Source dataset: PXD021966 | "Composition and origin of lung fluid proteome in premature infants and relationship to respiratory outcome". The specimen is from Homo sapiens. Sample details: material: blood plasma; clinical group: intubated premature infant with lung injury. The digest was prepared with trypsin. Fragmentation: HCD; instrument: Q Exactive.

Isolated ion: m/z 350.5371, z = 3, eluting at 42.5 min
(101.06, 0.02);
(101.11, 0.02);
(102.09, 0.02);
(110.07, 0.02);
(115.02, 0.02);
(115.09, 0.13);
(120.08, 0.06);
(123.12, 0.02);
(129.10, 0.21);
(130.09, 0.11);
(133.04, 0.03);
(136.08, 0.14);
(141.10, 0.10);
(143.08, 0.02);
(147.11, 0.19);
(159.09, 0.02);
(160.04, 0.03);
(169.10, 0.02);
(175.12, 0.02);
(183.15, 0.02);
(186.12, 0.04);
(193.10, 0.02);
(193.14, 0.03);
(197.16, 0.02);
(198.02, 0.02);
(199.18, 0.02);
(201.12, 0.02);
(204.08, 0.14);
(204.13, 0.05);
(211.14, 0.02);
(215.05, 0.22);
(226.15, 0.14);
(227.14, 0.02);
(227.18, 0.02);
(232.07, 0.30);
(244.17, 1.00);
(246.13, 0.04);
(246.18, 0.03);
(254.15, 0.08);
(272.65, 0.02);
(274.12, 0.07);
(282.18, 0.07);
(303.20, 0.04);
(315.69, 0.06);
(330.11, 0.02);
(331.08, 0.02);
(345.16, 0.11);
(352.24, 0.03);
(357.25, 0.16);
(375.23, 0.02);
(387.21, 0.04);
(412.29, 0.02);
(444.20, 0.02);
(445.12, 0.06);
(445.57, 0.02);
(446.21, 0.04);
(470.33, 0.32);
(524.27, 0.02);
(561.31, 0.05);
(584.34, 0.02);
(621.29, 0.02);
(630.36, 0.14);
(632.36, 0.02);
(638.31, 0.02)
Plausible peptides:
- [+57.0215]-KLINDYVK [favoured]
- K[+57.0215]LINDYVK [outside chance]
The peaks do not settle the modification site.
Protein: Alpha-1-antichymotrypsin (SERPINA3, P01011)
Protein positions: 178-185
Measured neutral mass: 1048.589 Da
Interpreted peaks for the first candidate:
147.11  y1
246.18  y2
524.27  y4
638.31  y5
186.12  b1
412.29  b3
129.10  y1-H2O
130.09  y1-NH3
621.29  y5-NH3
282.18  b2-NH3
141.10  b2-H2O²⁺
101.11  imm(K)
136.08  imm(Y)